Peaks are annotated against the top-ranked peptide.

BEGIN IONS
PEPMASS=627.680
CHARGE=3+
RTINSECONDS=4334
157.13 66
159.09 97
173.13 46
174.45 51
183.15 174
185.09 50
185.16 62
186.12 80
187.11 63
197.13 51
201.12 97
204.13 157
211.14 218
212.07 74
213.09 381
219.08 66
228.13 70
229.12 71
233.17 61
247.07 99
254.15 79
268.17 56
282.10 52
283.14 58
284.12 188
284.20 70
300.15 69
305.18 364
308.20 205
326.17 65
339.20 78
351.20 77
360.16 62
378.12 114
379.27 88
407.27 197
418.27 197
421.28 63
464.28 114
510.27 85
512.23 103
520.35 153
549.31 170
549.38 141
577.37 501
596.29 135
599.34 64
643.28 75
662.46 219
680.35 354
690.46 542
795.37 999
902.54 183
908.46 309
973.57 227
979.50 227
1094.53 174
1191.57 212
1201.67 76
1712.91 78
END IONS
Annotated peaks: y2 +GK 204.13, y3 +T 305.18, y4 +L 418.27, y5 +M 549.31, y6 +M 680.35, y7 +D 795.37, y8 +L 908.46, y9 +A 979.50, y10 +D 1094.53, y11 +P 1191.57, y11++ 596.29, b2 +LP 211.14, b3 +P 308.20, b4 +L 421.28, b5 +V 520.35, b6 +G 577.37, b7 +L 690.46, b9 +PD 902.54, b10 +A 973.57, y2-H2O 186.12, y2-NH3 187.11, y4-NH3++ 201.12, a2 183.15, a7 662.46, internal PD-CO 185.09, internal PD 213.09, internal DM-CO 219.08, internal LD 229.12, internal DM 247.07, internal GLP 268.17, internal PDA 284.12, internal DAL 300.15, internal LPD 326.17, internal DMM 378.12, internal PPLV 407.27, internal PPLVG 464.28, internal PDALD 512.23
Putative IDs:
  LPPLVGLPDALDMMLTGK 98%
Formula: C85H145N19O24S2
Theoretical neutral mass: 1880.0151 Da
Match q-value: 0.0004

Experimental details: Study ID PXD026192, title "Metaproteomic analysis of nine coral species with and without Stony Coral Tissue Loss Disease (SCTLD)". Sample conditions: organism: Meandrina meandrites; material: coral nubbin (tissue with skeleton). Proteins were subjected to digestion with trypsin. Instrument = Orbitrap Fusion Lumos.